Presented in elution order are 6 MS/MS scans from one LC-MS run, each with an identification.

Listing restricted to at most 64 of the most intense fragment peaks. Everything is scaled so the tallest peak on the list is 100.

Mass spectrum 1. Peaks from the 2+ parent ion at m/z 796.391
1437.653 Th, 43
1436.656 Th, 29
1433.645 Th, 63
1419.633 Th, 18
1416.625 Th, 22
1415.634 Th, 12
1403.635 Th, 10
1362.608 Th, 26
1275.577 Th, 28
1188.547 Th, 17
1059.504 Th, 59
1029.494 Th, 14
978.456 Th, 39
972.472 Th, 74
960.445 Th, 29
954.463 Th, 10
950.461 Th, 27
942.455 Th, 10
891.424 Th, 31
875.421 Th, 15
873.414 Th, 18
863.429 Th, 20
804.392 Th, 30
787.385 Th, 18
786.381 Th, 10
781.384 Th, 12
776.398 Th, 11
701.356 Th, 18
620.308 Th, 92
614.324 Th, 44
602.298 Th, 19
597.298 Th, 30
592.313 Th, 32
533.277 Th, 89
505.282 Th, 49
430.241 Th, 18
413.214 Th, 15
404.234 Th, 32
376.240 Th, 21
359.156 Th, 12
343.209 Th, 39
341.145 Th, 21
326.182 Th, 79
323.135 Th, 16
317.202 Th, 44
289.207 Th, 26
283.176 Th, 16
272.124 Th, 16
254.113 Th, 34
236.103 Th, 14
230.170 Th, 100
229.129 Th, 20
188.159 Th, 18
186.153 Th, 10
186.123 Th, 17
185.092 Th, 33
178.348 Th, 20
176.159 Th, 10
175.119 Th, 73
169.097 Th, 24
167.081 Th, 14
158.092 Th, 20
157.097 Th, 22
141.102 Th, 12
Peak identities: 141.10 = internal-PA-CO, 157.10 = internal-SP-CO, 158.09 = y1-NH3, 167.08 = internal-SP-H2O, 169.10 = internal-PA, 175.12 = y1, 185.09 = internal-SP, 229.13 = y2-NH3, 230.17 = cleaved tag, 254.11 = internal-SPS-H2O, 272.12 = internal-SPS, 289.21 = a1, 317.20 = b1, 326.18 = y3-NH3, 343.21 = y3, 359.16 = internal-SPSS, 376.24 = a2, 404.23 = b2, 413.21 = y4-NH3, 430.24 = y4, 505.28 = a3, 533.28 = b3, 592.31 = a4, 597.30 = y6-NH3, 602.30 = b4-H2O, 614.32 = y6, 620.31 = b4, 701.36 = y7, 776.40 = a6, 786.38 = b6-H2O, 787.39 = p-H2O 2+, 804.39 = b6, 863.43 = a7, 873.41 = b7-H2O, 875.42 = y9, 891.42 = b7, 950.46 = a8, 954.46 = y10-H2O, 960.45 = b8-H2O, 972.47 = y10, 978.46 = b8, 1059.50 = y11, 1188.55 = y12, 1275.58 = y13
Sequence: [+229.1629]-SSESPSSSPSSPAR
Confidence: 99%
Runners-up: none
Chemical formula: C61[13C]4H107N18[15N]O27 | Calculated monoisotopic mass: 1590.7688 Da | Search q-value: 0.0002

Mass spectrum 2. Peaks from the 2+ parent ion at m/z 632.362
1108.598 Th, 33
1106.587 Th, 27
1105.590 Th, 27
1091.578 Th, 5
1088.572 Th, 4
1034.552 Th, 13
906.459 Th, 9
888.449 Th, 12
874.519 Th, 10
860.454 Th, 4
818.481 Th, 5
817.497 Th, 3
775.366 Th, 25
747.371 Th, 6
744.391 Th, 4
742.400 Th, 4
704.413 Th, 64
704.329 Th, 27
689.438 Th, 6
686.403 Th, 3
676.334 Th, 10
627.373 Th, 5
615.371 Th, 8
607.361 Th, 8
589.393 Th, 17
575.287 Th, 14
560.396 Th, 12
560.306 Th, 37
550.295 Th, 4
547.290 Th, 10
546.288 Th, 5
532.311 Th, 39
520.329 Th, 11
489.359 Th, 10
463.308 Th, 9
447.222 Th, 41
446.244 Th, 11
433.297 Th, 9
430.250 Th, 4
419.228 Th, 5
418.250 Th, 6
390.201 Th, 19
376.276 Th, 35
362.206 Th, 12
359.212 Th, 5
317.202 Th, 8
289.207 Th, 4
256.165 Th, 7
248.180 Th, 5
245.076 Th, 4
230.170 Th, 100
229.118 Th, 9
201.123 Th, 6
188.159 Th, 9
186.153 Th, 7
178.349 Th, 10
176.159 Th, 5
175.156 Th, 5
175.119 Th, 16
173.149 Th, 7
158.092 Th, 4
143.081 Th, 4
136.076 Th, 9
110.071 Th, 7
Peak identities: 230.17 = cleaved tag, 362.21 = a1, 376.28 = y1, 390.20 = b1, 419.23 = a2, 433.30 = y2, 447.22 = b2, 520.33 = y3, 532.31 = a3, 560.31 = b3, 607.36 = y4, 686.40 = y5-H2O, 704.41 = y5, 744.39 = b5, 817.50 = y6, 860.45 = a7, 874.52 = y7, 888.45 = b7
Sequence: [+229.1629]-C[+57.0215]GLPSSGK[+229.1629]
Confidence: 99%
Runners-up: none
Chemical formula: C48[13C]8H96N12[15N]2O16S | Calculated monoisotopic mass: 1262.7059 Da | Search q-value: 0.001

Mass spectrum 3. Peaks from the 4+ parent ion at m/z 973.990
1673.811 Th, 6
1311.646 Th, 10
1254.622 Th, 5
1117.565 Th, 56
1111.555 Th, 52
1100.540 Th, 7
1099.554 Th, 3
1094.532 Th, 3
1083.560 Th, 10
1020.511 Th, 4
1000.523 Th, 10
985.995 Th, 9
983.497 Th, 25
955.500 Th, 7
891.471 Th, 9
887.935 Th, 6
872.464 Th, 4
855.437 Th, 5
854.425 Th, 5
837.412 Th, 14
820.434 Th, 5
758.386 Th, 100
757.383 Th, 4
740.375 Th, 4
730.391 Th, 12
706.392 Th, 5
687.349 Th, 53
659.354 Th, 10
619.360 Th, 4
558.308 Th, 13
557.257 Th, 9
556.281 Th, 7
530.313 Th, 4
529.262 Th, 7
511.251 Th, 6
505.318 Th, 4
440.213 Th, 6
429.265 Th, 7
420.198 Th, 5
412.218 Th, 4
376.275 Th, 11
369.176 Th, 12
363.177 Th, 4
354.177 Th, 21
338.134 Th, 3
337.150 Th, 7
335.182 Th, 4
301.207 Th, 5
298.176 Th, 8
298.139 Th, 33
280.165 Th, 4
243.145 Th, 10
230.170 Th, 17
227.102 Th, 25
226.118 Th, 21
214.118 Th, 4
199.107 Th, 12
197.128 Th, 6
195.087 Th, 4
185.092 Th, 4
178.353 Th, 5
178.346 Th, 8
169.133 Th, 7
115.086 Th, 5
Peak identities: 169.13 = internal-PV-CO, 195.09 = internal-GH, 197.13 = internal-PV, 199.11 = internal-TP, 214.12 = internal-AAA, 226.12 = internal-PQ, 227.10 = internal-PE, 230.17 = cleaved tag, 280.17 = internal-TPV-H2O, 298.14 = internal-EAP, 298.18 = internal-TPV, 301.21 = b1, 354.18 = internal-PQQ, 363.18 = internal-PAGH, 369.18 = internal-PEAA, 376.28 = y1, 420.20 = internal-PAGHG, 429.27 = b2, 440.21 = internal-PEAAA, 505.32 = y2, 511.25 = internal-PEAAAA, 530.31 = a3, 557.26 = internal-PAGHGH, 558.31 = b3, 619.36 = y3, 659.35 = a4, 687.35 = b4, 706.39 = y4, 730.39 = a5, 740.38 = b5-H2O, 758.39 = b5, 820.43 = y5, 837.41 = y14 2+, 855.44 = b6, 887.94 = y15 2+, 891.47 = y6, 955.50 = a7, 983.50 = b7, 986.00 = y17 2+, 1020.51 = y7, 1083.56 = a8, 1094.53 = b8-NH3, 1099.55 = y8-H2O, 1100.54 = y8-NH3, 1111.56 = b8, 1117.57 = y8, 1254.62 = y9, 1311.65 = y10, 1673.81 = y14
Sequence: [+229.1629]-AQEEAPQQPEAAAAVTTPVTPAGHGHPEANSNEK[+229.1629]
Confidence: 99%
Runners-up: none
Chemical formula: C160[13C]8H264N46[15N]2O58 | Calculated monoisotopic mass: 3891.9393 Da | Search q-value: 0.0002

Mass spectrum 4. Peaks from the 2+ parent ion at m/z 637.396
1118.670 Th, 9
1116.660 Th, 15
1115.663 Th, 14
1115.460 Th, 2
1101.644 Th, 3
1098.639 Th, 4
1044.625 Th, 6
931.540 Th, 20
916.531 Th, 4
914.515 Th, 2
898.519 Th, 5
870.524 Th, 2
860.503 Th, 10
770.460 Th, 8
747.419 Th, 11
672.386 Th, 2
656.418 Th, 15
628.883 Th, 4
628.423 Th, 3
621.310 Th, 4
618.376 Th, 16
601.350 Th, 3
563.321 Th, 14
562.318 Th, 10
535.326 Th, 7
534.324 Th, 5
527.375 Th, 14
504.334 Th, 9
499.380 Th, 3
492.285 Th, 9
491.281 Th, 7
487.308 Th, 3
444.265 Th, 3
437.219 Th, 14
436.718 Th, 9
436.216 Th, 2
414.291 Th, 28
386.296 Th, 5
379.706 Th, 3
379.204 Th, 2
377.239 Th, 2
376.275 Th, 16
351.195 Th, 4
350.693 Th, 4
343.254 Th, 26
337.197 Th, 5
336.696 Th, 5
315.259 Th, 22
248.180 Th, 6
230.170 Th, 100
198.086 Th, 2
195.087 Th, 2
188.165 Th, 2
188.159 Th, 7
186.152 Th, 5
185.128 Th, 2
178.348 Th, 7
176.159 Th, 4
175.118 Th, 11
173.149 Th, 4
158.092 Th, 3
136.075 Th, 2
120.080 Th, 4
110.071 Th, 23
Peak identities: 230.17 = cleaved tag, 315.26 = a1, 343.25 = b1, 376.28 = y1, 386.30 = a2, 414.29 = b2, 487.31 = y2-NH3, 499.38 = a3, 504.33 = y2, 527.38 = b3, 601.35 = y3-NH3, 618.38 = y3, 628.42 = a4, 628.88 = p-NH3 2+, 656.42 = b4, 747.42 = y4, 770.46 = b5, 860.50 = y5, 870.52 = a6, 898.52 = b6, 914.52 = y6-NH3, 931.54 = y6
Sequence: [+229.1629]-IALENQK[+229.1629]
Confidence: 99%
Runners-up: none
Chemical formula: C51[13C]8H102N12[15N]2O16 | Calculated monoisotopic mass: 1272.7807 Da | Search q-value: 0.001

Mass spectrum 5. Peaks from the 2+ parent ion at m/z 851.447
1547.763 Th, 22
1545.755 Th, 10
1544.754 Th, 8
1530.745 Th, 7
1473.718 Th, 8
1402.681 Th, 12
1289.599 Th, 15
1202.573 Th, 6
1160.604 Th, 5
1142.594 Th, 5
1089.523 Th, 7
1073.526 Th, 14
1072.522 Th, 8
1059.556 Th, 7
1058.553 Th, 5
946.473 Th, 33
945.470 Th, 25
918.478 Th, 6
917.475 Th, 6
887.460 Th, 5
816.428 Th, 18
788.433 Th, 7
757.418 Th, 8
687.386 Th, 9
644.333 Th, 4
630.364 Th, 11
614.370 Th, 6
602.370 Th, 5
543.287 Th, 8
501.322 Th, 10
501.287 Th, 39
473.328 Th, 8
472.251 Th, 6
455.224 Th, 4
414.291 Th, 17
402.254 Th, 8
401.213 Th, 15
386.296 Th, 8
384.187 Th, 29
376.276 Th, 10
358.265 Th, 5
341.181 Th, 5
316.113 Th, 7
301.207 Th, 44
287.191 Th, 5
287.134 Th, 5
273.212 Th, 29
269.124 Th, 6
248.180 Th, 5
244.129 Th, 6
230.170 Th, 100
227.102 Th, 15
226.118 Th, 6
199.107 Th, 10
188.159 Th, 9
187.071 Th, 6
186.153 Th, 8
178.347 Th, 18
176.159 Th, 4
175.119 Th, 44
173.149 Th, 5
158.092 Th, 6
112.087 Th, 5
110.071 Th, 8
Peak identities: 112.09 = imm. R-NH3, 158.09 = y1-NH3, 175.12 = y1, 226.12 = internal-TAA-H2O, 230.17 = cleaved tag, 244.13 = internal-TAA, 273.21 = a1, 287.13 = y2-NH3, 301.21 = b1, 316.11 = internal-EGE, 341.18 = internal-TAAP, 384.19 = y3-NH3, 386.30 = a2, 401.21 = y3, 414.29 = b2, 455.22 = y4-NH3, 472.25 = y4, 473.33 = a3, 501.32 = b3, 543.29 = y5, 602.37 = a4, 630.36 = b4, 644.33 = y6, 687.39 = b5, 757.42 = y7, 788.43 = a6, 816.43 = b6, 917.48 = a7, 918.48 = a7 iso1, 945.47 = b7, 1058.55 = b8, 1072.52 = y10
Sequence: [+229.1629]-ALSEGEEITAAPER
Confidence: 99%
Runners-up: none
Chemical formula: C69[13C]4H121N18[15N]O27 | Calculated monoisotopic mass: 1700.8784 Da | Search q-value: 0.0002

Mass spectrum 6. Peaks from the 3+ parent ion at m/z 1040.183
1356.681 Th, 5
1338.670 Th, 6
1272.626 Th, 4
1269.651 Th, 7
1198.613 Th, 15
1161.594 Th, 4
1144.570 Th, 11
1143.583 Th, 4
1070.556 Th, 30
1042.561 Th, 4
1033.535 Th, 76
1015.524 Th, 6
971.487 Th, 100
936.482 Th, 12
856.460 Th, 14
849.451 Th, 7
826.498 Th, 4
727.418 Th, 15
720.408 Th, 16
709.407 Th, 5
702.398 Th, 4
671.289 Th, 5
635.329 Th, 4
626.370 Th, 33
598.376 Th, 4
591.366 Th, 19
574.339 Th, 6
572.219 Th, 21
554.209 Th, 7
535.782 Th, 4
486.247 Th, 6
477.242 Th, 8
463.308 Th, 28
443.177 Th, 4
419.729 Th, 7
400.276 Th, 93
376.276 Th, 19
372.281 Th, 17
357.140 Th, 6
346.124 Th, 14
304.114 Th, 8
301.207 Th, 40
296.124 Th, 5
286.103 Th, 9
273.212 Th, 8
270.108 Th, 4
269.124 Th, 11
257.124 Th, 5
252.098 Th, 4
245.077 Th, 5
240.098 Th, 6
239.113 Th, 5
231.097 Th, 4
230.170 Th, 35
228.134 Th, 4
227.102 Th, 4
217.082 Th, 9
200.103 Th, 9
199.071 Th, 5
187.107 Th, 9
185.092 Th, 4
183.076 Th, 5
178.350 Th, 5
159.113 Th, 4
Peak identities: 159.11 = internal-SV-CO, 185.09 = internal-PS, 187.11 = internal-SV, 199.07 = internal-DT-H2O, 200.10 = internal-QA, 217.08 = internal-DT, 227.10 = internal-PE, 228.13 = internal-VQ, 230.17 = cleaved tag, 231.10 = internal-ET, 245.08 = internal-ED, 257.12 = internal-QQ, 273.21 = a1, 286.10 = internal-SDT-H2O, 301.21 = b1, 304.11 = internal-SDT, 346.12 = internal-TED, 372.28 = a2, 376.28 = y1, 400.28 = b2, 443.18 = internal-PSEE, 463.31 = y2, 572.22 = internal-PETED, 574.34 = y3-NH3, 591.37 = y3, 598.38 = a4, 626.37 = b4, 671.29 = internal-PETEDV, 702.40 = y4-H2O, 709.41 = b5-H2O, 720.41 = y4, 727.42 = b5, 849.45 = y5, 856.46 = b6, 936.48 = y6, 971.49 = b7, 1015.52 = y7-H2O, 1033.54 = y7, 1042.56 = a8, 1070.56 = b8, 1143.58 = y8-H2O, 1144.57 = y8-NH3, 1161.59 = y8, 1198.61 = b9, 1269.65 = b10, 1272.63 = y9-NH3, 1338.67 = b11-H2O, 1356.68 = b11
Sequence: [+229.1629]-AVPETEDVQASVSDTAQQPSEEQSK[+229.1629]
Confidence: 99%
Runners-up: none
Chemical formula: C124[13C]8H214N32[15N]2O52 | Calculated monoisotopic mass: 3117.5355 Da | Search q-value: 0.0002

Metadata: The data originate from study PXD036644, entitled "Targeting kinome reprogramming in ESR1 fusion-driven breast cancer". The study's record names Homo sapiens and Mus musculus. Conditions of this sample: material: patient-derived xenograft tumor; clinical group: ER-positive breast cancer; fraction: 05. Protein digestion was performed with trypsin. Peptides were fragmented with HCD and the spectra were recorded on LTQ Orbitrap.